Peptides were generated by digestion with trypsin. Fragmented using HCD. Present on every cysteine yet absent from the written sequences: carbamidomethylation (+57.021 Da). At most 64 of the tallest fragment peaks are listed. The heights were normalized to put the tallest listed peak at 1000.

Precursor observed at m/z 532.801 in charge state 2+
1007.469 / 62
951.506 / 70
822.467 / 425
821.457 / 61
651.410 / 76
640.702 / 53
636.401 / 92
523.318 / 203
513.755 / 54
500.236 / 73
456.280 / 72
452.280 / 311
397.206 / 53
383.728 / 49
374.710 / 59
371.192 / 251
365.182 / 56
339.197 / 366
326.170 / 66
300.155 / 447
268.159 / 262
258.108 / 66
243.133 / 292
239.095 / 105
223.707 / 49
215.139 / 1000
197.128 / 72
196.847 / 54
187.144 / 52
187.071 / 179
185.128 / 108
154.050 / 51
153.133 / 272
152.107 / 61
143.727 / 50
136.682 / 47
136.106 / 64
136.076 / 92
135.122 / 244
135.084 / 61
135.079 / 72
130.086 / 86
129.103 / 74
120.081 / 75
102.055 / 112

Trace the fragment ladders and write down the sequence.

Precursor m/z 532.801, charge 2+, neutral mass 1063.587 Da.

Starting from water plus a proton (19.018), the y series reads from the C-terminus:
y1 153.133: +134.115 = K(+6.02)
y2 268.159: +115.026 = D
y3 339.197: +71.038 = A
y4 452.280: +113.083 = L/I
y5 523.318: +71.038 = A
y6 636.401: +113.083 = L/I
y(n) 822.467: +186.066 = possibly W, or A + D, or E + G (order not shown)
y(n) 951.506: +129.039 = E
MH+ exceeds the last y ion by 113.09, corresponding to L/I

From the N-terminus, the b series, with one proton (1.007) as its origin:
b2 243.133: +242.126 = possibly E + L/I, or K + N (order not shown)
b3 300.155: +57.022 = G

Given the precursor mass, the b ion at 300.155 and the y ion at 636.401 break bonds that are 129.05 apart: E

Match: LEGELALADK(+6.02), calculated mass 1063.586 Da. Note that the steps do not separate L from I.

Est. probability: 99%
Peaks accounted for: 102.06: immonium E | 135.12: y1-H2O | 136.11: y1-NH3 | 153.13: y1 | 185.13: internal LA | 187.07: internal EG | 215.14: a2 | 243.13: b2 | 268.16: y2 | 300.16: b3 | 339.20: y3 | 371.19: internal GELA | 374.71: y7-NH3^2 | 452.28: y4 | 523.32: y5 | 636.40: y6 | 822.47: y8 | 951.51: y9